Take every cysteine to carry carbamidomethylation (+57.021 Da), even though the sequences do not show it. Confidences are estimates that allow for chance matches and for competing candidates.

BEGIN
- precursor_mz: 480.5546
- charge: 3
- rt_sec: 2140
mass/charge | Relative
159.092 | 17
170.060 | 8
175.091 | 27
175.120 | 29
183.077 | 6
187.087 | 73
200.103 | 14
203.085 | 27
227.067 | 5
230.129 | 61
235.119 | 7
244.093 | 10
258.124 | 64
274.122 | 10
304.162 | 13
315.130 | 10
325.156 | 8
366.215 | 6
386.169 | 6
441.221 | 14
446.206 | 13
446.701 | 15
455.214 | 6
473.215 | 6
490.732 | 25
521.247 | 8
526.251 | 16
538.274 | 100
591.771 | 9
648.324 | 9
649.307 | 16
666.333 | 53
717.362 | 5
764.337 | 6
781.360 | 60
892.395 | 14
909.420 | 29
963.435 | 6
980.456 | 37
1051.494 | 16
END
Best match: AWMAAQDQPHER
Posterior probability: 99%
Modifications: none
Formula: C61H90N20O19S
Calculated mass: 1438.6412 Da
Mass error: +0.5 ppm
Intensity explained: 87%
Organism: Chlamydomonas reinhardtii
Residues whose order the peaks leave open: A1-W2
Peaks accounted for: 175.120 [y1 +R], 304.162 [y2 +E], 441.221 [y3 +H], 538.274 [y4 +P], 666.333 [y5 +Q], 781.360 [y6 +D], 909.420 [y7 +Q], 455.214 [y7 2+], 980.456 [y8 +A], 490.732 [y8 2+], 1051.494 [y9 +A], 526.251 [y9 2+], 591.771 [y10 2+ +M], 258.124 [b2 +AW], 521.247 [y4-NH3], 648.324 [y5-H2O], 649.307 [y5-NH3], 325.156 [y5-NH3 2+], 764.337 [y6-NH3], 892.395 [y7-NH3], 446.206 [y7-H2O 2+], 446.701 [y7-NH3 2+], 963.435 [y8-NH3], 230.129 [a2], 175.091 [internal-MA-CO], 200.103 [internal-AQ], 203.085 [internal-MA], 235.119 [internal-PH], 244.093 [internal-QD], 274.122 [internal-MAA], 315.130 [internal-AQD], 386.169 [internal-AAQD], 159.092 [imm W]

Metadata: The sample derives from Chlamydomonas reinhardtii. Proteins were cut into peptides with trypsin. The instrument in this experiment was Orbitrap Exploris 480.